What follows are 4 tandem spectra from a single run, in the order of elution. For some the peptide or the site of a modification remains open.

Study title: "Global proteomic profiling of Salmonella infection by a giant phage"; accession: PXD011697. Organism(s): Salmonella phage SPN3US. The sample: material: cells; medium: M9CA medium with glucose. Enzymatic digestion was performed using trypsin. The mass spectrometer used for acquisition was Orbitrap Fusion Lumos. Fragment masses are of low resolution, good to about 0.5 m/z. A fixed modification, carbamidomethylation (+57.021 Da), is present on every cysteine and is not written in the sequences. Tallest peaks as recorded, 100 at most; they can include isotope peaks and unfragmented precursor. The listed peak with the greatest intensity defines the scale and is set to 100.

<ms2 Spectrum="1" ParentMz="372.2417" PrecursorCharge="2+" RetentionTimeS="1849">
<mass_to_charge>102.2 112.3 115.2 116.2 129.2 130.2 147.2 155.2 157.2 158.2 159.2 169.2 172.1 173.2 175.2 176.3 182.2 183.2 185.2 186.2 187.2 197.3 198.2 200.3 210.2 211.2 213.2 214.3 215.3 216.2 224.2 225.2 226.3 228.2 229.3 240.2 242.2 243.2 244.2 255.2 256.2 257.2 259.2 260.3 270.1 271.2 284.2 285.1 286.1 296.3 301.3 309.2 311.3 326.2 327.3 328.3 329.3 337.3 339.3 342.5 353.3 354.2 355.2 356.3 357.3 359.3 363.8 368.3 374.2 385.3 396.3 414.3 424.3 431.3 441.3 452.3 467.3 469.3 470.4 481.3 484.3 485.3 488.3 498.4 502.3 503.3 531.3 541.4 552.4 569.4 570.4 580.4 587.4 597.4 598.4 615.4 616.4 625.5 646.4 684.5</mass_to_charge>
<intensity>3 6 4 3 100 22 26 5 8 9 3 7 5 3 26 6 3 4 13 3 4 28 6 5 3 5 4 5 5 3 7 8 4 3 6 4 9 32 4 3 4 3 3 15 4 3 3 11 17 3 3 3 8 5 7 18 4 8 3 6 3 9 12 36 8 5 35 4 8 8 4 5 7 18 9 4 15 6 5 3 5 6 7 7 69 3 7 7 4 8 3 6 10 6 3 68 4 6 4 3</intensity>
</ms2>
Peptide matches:
* KLAGNLK (prob. 95%)
Fragment ions: 129.2 y1-H2O, 147.2 y1, 214.3 a2, 224.2 b2-H2O, 225.2 b2-NH3, 242.2 b2, 260.3 y2, 296.3 b3-NH3, 353.3 b4-NH3, 356.3 y3-H2O, 414.3 y4-NH3, 431.3 y4, 467.3 b5-NH3, 485.3 y5-NH3, 502.3 y5, 503.3 y5 M+1, 569.4 a6, 580.4 b6-NH3, 615.4 y6, 616.4 y6 M+1

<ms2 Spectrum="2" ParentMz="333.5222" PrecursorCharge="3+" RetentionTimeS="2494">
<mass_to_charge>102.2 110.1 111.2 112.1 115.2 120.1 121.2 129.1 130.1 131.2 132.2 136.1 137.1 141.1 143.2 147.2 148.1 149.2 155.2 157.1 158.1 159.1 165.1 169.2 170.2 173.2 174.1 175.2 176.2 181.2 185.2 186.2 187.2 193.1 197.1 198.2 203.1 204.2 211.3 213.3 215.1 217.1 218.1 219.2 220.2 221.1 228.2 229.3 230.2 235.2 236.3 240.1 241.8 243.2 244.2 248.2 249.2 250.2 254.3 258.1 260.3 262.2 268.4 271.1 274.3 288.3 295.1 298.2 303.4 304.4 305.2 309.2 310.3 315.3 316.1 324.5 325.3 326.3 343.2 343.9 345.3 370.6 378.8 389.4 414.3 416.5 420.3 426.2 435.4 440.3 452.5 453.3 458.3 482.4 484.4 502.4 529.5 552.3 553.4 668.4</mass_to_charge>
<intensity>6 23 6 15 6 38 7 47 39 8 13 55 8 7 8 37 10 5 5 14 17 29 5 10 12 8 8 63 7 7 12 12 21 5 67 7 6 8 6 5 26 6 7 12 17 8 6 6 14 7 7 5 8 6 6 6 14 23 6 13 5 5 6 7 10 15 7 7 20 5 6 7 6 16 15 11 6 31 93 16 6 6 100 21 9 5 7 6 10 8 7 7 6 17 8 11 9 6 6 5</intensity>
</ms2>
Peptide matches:
* EIAWRPAR (prob. 75%)
* none of these (prob. 25%)
Fragment ions: 157.1 y1-H2O, 159.1 imm W, 175.2 y1, 215.1 a2, 243.2 b2, 250.2 y4 2+, 343.2 y3, 378.8 y6 2+, 435.4 y7 2+

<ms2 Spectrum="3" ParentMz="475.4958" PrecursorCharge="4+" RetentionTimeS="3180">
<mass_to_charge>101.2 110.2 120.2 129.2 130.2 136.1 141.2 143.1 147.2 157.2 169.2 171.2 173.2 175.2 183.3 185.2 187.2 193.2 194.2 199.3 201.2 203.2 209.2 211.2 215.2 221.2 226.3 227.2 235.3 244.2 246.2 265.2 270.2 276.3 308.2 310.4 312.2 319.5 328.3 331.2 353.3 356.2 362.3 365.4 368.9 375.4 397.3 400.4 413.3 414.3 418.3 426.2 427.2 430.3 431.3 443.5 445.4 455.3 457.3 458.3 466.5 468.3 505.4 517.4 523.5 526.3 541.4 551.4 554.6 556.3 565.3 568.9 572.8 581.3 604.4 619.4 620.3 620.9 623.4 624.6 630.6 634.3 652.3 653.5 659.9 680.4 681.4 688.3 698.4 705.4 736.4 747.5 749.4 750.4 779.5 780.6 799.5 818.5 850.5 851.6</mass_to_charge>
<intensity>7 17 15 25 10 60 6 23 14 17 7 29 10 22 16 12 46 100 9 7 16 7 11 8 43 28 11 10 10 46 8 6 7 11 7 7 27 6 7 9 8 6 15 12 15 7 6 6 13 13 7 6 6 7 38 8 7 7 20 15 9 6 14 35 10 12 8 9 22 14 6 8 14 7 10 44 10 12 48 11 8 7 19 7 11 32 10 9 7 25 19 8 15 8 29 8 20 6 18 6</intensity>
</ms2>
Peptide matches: none found

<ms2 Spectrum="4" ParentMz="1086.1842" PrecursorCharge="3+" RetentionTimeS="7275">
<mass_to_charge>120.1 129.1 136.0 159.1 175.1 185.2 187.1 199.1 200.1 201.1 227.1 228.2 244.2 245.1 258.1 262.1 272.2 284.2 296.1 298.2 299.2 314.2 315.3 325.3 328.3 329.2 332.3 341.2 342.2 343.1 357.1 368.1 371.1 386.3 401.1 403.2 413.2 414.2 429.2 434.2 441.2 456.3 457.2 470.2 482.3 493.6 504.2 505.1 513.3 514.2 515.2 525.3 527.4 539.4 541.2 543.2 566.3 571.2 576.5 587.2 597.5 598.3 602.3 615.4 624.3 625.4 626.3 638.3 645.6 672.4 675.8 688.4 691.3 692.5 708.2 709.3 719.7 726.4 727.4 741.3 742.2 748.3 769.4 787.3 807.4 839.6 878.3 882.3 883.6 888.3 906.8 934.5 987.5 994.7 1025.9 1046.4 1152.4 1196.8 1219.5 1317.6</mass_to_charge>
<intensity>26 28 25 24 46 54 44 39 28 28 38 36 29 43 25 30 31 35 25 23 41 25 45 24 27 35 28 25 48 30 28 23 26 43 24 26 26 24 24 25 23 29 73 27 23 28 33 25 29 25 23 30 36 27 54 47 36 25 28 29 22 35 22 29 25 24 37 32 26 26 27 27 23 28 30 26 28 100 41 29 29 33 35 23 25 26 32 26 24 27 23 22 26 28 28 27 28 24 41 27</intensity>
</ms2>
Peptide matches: no reliable match